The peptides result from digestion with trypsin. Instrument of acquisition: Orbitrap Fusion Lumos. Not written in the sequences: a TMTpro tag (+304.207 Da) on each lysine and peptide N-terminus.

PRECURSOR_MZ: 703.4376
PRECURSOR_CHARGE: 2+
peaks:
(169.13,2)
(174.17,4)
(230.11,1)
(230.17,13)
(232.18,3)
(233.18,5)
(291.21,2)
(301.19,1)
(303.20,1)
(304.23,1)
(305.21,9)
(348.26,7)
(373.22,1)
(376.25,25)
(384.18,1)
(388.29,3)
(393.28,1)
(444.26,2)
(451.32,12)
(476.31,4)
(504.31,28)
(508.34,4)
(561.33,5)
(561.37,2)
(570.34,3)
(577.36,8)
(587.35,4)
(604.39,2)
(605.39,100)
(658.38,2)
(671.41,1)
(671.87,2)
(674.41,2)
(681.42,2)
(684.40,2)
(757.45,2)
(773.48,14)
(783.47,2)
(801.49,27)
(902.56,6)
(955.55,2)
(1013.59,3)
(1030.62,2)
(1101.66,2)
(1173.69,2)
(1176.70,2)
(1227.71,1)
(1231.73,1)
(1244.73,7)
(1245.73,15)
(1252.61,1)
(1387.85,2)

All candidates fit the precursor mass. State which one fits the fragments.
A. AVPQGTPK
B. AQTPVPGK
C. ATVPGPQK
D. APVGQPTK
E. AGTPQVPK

The answer is AQTPVPGK, option B. Matched b and y ions stand at 5 for A, 9 for B, 4 for C, 5 for D and 4 for E.

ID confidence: 0.95
Fragment ions: 230.11 (internal QT), 305.21 (tag ion), 348.26 (a1), 376.25 (b1), 451.32 (y1), 476.31 (a2), 504.31 (b2), 508.34 (y2), 577.36 (a3), 587.35 (b3-H2O), 605.39 (y3), 684.40 (b4-H2O), 773.48 (a5), 783.47 (b5-H2O), 801.49 (b5), 902.56 (y6), 955.55 (b7), 1013.59 (y7-NH3), 1030.62 (y7)